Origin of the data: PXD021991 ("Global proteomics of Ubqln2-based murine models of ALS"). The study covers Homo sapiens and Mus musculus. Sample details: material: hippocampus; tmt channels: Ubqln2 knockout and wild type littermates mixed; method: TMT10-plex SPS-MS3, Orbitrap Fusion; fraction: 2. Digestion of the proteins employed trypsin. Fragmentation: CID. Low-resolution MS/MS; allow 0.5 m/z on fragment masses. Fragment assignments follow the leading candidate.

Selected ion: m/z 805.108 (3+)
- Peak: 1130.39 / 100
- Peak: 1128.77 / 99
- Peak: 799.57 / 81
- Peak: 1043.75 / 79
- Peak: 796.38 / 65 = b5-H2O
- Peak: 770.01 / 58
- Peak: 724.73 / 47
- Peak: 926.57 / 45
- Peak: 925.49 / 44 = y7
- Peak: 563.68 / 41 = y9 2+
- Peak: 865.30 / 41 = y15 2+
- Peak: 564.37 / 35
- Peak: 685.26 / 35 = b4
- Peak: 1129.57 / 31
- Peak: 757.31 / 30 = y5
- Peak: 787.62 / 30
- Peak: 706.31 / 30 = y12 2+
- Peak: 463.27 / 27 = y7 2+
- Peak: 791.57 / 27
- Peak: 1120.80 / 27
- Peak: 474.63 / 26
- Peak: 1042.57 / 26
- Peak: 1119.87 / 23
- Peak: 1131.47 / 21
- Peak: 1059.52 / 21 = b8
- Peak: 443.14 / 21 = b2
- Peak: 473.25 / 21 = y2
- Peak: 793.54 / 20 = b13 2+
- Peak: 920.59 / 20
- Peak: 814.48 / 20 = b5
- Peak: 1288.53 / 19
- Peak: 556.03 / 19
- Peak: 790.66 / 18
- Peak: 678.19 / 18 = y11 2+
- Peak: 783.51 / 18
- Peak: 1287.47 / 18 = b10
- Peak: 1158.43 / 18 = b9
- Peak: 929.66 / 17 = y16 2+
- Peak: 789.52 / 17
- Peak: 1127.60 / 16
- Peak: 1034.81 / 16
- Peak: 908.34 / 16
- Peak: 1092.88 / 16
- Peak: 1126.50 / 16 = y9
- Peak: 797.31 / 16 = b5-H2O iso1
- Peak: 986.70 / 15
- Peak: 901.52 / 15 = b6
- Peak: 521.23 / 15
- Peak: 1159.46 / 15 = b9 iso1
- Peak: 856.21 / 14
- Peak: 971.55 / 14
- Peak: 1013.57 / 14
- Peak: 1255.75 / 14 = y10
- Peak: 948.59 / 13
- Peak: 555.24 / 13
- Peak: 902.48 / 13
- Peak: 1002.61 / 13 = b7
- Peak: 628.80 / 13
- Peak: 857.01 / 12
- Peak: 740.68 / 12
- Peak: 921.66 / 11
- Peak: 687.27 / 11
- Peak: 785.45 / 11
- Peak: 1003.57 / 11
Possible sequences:
- [TMT6plex]-VNLEESTGVENSPAGARPK[TMT6plex] (99%)
Elemental formula: C97[13C]8H175N27[15N]2O35
Calculated mass: 2412.3014 Da
Matched intensity: 34%
Backbone bonds with an ion: 13 of 18
Protein's organism: Mus musculus
Neutral mass: 2412.302 Da
Residues whose order the peaks leave open: V1-N2, N11-S12, G15-R17, P18-K19